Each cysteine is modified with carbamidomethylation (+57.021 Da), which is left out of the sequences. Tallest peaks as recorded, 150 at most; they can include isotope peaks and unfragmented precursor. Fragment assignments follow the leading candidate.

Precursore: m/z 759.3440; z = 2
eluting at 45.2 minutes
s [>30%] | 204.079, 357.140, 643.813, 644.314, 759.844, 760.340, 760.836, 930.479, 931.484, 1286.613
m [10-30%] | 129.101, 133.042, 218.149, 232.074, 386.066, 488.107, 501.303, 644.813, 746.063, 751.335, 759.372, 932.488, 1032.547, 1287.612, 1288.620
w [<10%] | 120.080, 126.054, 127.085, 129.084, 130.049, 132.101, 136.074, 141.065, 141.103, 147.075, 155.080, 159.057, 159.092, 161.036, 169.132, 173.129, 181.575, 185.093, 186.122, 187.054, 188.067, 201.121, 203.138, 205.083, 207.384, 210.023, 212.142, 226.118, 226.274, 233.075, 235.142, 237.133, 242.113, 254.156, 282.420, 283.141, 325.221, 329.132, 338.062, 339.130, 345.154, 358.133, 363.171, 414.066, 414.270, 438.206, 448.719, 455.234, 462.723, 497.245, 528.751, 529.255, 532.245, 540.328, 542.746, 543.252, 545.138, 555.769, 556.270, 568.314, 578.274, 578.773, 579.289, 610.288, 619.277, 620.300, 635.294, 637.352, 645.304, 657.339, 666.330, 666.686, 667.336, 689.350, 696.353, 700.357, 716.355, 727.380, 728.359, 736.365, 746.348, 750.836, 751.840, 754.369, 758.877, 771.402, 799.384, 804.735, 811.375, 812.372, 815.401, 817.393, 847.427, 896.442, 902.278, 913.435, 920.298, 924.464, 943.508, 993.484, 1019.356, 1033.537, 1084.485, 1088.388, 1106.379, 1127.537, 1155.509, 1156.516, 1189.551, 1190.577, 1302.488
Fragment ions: 132.10 is y1; 133.04 is a1; 203.14 is y2; 204.08 is a2; 205.08 is a2 iso1; 226.12 is internal-APG; 232.07 is b2; 233.08 is b2 iso1; 242.11 is internal-PGS; 329.13 is b3; 357.14 is internal-PGSD; 363.17 is y3; 455.23 is internal-PRSN; 578.27 is b11^2+; 578.77 is b11^2+ iso1; 610.29 is internal-PGSDPR; 635.29 is y12-NH3^2+; 643.81 is y12^2+; 644.31 is y12^2+ iso1; 644.81 is y12^2+ iso2; 750.84 is precursor-NH3^2+; 751.34 is precursor-NH3^2+ iso1; 751.84 is precursor-NH3^2+ iso2; 815.40 is y7-H2O; 930.48 is y8; 931.48 is y8 iso1; 932.49 is y8 iso2; 1155.51 is b11; 1156.52 is b11 iso1; 1189.55 is y11; 1286.61 is y12; 1287.61 is y12 iso1; 1288.62 is y12 iso2
Proposed peptide: CAPGSDPRSNLCAL
Confidence in the match: probable
Chemical formula: C60H100N20O22S2; Monoisotopic mass: 1516.6762 Da; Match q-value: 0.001; Source protein: Lactotransferrin (LTF, P02788); Taxon: Homo sapiens; Neutral mass: 1516.673 Da

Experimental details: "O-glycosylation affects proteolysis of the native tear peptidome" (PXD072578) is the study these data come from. The sample was obtained from Homo sapiens. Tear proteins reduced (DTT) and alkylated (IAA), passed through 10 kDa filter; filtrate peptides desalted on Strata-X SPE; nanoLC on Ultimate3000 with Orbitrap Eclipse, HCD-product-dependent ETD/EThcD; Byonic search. Recorded for this sample: material: tear fluid; extract: endogenous peptides (10 kDa filtrate). The samples were not digested with a protease. Fragment spectra were generated by HCD and measured on Orbitrap Eclipse.